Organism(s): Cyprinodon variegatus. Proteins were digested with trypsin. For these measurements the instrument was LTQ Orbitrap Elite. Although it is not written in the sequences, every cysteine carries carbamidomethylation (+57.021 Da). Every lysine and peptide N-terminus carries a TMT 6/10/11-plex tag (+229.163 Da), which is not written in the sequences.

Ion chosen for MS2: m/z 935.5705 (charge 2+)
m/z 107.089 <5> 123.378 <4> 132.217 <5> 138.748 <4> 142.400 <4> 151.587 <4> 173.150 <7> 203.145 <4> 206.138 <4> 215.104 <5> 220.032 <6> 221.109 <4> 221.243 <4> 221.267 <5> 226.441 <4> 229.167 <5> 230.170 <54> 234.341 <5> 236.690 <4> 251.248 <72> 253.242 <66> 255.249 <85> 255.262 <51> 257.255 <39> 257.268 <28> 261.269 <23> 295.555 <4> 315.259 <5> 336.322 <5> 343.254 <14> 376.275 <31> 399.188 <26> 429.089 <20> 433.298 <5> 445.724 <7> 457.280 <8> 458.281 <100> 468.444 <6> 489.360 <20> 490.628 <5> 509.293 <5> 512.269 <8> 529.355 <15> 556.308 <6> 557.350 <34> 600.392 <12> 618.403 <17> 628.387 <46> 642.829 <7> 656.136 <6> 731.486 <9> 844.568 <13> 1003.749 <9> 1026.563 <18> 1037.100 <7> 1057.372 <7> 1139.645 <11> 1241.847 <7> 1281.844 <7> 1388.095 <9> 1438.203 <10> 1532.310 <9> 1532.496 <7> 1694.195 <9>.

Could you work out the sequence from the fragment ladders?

In neutral form, the 2+ precursor at m/z 935.5705 has a mass of 1869.126 Da.

Reading from the C-terminal end, the y series starts at water plus a proton (19.018):
y1 376.275: +357.257 = K(+229.16)
y2 489.360: +113.085 = L/I
y3 618.403: +129.043 = E
y4 731.486: +113.083 = L/I
y5 844.568: +113.082 = L/I
Between the last y ion and the whole peptide (MH+): 1025.57 = a stretch that the mass alone does not identify

The b series is read from the N-terminus and starts from a proton (1.007):
b1 343.254: +342.247 = L/I with the terminal +229.16
b2 458.281: +115.027 = D
b3 557.350: +99.069 = V
b4 628.387: +71.037 = A
b? 1026.563: +398.176 = a stretch that the mass alone does not identify
b? 1139.645: +113.082 = L/I

The steps fix LDVA[gap 398.176]LLELK, where a mass stands for residues that they leave open. L stands for leucine or isoleucine, which have the same mass.

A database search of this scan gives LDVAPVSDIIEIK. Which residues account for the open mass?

398.176 Da is PVSD, whose residues add up to 398.180.
Peptide mass: 1869.123 Da (calculated).

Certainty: very high
Assignments: tag ion at 230.170, a(1) at 315.259, b(1) at 343.254, y(1) at 376.275, int(PVSD) at 399.188, b(2) at 458.281, y(2) at 489.360, int(PVSDI) at 512.269, a(3) at 529.355, b(3) at 557.350, y(3)-H2O at 600.392, y(3) at 618.403, b(4) at 628.387, y(4) at 731.486, y(5) at 844.568, b(8) at 1026.563, b(9) at 1139.645